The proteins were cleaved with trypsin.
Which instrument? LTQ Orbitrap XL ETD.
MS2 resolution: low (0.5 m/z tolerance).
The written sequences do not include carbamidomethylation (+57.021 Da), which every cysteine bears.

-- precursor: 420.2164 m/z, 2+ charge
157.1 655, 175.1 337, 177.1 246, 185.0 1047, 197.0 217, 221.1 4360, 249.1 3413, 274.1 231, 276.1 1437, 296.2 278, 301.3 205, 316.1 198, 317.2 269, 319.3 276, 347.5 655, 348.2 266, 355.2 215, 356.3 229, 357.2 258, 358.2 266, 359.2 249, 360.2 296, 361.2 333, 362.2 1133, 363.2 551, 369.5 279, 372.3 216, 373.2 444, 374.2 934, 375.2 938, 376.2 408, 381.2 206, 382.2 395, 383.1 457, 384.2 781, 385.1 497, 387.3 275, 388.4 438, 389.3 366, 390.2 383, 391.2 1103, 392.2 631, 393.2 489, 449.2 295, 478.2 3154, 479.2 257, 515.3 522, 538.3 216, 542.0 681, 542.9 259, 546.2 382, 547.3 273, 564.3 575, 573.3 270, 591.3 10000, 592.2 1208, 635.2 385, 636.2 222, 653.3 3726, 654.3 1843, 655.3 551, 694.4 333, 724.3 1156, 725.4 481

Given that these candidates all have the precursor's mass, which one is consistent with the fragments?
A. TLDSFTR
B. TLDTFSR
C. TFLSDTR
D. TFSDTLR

Best fit: C

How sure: near certain
Identified fragments:
* 175.1 = y(1)
* 276.1 = y(2)
* 391.2 = y(3)
* 478.2 = y(4)
* 591.3 = y(5)
* 249.1 = b(2)
* 362.2 = b(3)
* 449.2 = b(4)
* 564.3 = b(5)
* 157.1 = y(1)-H2O
* 373.2 = y(3)-H2O
* 374.2 = y(3)-NH3
* 573.3 = y(5)-H2O
* 546.2 = b(5)-H2O
* 221.1 = a(2)
* 479.2 = y(4) iso1
* 592.2 = y(5) iso1